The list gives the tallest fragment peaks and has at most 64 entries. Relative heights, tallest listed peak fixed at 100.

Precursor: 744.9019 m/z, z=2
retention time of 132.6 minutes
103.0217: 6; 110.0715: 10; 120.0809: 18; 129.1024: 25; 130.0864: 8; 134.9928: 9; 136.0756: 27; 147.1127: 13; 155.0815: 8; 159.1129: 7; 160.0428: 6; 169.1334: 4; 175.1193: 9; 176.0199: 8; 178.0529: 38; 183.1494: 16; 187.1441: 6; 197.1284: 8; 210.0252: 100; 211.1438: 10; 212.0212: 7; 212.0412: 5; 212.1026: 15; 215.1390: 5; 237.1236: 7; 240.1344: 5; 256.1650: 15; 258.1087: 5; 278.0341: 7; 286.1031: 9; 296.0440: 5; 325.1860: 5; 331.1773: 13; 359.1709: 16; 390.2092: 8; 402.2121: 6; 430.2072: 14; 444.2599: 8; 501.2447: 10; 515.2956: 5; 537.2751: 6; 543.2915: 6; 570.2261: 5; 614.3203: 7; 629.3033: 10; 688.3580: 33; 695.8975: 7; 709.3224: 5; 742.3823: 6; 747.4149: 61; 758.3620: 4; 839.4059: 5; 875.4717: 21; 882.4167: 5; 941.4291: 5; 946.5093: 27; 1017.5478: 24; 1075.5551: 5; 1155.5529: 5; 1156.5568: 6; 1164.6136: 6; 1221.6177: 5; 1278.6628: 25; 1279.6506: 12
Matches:
1. LPGGFAAQPIFGTGR 99%
Share of listed intensity explained: 42%
Bonds covered: 10 of 14
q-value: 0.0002
Order taken from the database: P9-I10, G12-G14
Annotation: 747.4149: y7, 688.3580: y14 2+, 946.5093: y9, 1278.6628: y13, 1017.5478: y10, 875.4717: y8, 120.0809: immonium F, 359.1709: int PGGF, 183.1494: a2, 212.1026: int PGG, 430.2072: int PGGFA, 211.1438: b2, 501.2447: int PGGFAA, 175.1193: y1, 390.2092: y4, 537.2751: y5, 1164.6136: y11, 742.3823: b8, 543.2915: b6, 325.1860: b4, 515.2956: a6

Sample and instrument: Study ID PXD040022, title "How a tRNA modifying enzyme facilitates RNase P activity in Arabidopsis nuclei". The origin of the sample is Nicotiana benthamiana. The sample: material: leaves; extract: immunoprecipitation. The peptides result from digestion with trypsin. Tandem mass spectra were obtained on Q Exactive.